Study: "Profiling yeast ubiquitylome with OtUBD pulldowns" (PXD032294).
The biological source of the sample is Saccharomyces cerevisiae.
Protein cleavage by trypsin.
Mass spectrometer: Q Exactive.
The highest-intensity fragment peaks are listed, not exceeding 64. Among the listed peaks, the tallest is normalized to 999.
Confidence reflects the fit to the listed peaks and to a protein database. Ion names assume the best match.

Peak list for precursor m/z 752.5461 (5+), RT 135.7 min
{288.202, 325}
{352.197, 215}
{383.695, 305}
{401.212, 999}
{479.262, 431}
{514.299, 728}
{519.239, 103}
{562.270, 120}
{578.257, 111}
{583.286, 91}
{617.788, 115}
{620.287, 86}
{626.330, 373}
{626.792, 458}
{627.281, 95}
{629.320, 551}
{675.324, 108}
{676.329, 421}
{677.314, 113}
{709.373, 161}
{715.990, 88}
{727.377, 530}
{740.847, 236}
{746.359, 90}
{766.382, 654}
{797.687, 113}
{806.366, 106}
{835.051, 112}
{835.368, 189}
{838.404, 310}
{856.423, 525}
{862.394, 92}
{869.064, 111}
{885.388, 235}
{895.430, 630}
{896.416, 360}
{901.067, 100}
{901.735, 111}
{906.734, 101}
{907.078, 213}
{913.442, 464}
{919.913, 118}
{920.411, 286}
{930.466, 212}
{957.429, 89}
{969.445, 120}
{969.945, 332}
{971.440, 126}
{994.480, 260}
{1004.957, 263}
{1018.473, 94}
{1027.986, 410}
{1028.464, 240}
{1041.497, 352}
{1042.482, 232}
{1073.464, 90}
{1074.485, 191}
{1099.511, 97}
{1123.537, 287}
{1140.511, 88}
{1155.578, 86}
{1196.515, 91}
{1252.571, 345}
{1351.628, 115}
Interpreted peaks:
| m/z | ion |
|---|---|
| 401.21 | y3 +PER |
| 514.30 | y4 +I |
| 629.32 | y5 +D |
| 766.38 | y6 +H |
| 383.70 | y6^2 |
| 895.43 | y7 +E |
| 994.48 | y8 +V |
| 1123.54 | y9 +E |
| 562.27 | y9^2 |
| 1252.57 | y10 +E |
| 626.79 | y10^2 |
| 1351.63 | y11 +V |
| 676.33 | y11^2 |
| 740.85 | y12^2 +E |
| 862.39 | y14^2 +EN |
| 919.91 | y15^2 +D |
| 969.45 | y16^2 +V |
| 1004.96 | y17^2 +A |
| 715.99 | y18^3 +H |
| 835.05 | y21^3 +LDE |
| 906.73 | y23^3 +NT |
| 479.26 | b4 |
| 626.33 | b5 +F |
| 727.38 | b6 +T |
| 856.42 | b7 +E |
| 913.44 | b8 +G |
| 1041.50 | b9 +Q |
| 1018.47 | b18^2 |
| 617.79 | y10-18^2 |
| 709.37 | b6-18 |
| 838.40 | b7-18 |
| 620.29 | b11-17^2 |
| 1074.49 | b19-17^2 |
Possible peptides: {"DILHFTEGQNTLDEHAVDENEVEEVEHDIPER": 0.99}
Mods: none | Molecular formula: C159H240N44O62 | Calculated mass: 3757.6980 Da | Precursor error: -1.0 ppm | Protein's organism: Saccharomyces cerevisiae